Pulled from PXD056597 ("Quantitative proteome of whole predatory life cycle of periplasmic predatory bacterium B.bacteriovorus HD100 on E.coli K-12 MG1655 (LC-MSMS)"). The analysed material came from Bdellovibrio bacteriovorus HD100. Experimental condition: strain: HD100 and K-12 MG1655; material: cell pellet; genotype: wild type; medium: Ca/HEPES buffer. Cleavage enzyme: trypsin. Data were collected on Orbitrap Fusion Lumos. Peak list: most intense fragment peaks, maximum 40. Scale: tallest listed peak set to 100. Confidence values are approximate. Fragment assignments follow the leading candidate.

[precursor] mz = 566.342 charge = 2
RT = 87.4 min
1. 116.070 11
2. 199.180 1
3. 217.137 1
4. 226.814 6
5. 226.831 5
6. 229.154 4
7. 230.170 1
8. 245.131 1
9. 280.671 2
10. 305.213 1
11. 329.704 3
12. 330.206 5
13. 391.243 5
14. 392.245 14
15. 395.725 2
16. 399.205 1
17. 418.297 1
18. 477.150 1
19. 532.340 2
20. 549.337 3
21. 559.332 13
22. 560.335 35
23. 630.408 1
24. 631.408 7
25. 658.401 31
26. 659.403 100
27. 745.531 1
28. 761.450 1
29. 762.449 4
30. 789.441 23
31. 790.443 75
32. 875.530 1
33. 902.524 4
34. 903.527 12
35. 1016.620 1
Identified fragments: y1+ at 116.070, int ML-CO at 217.137, y2+ at 229.154, int ML at 245.131, whole tag at 305.213, b1+ at 392.245, int PAVM at 399.205, a3+ at 532.340, b3+ at 560.335, a4+ at 631.408, b4+ at 659.403, a5+ at 762.449, b5+ at 790.443, a6+ at 875.530, b6+ at 903.527, b7+ at 1016.620
Rank 1: (tmtpro)-SPAVMLLP (almost certain)
Mods: a TMTpro tag on the N-terminus
Formula: C46[13C]7H91N9[15N]2O13S
Calculated mass: 1130.6694 Da
Bonds covered: 6 of 7
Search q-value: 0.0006
Protein: PA14 domain-containing protein (Bd3184, Q6MIH4)
Residues: 385-392
Neutral mass: 1130.669 Da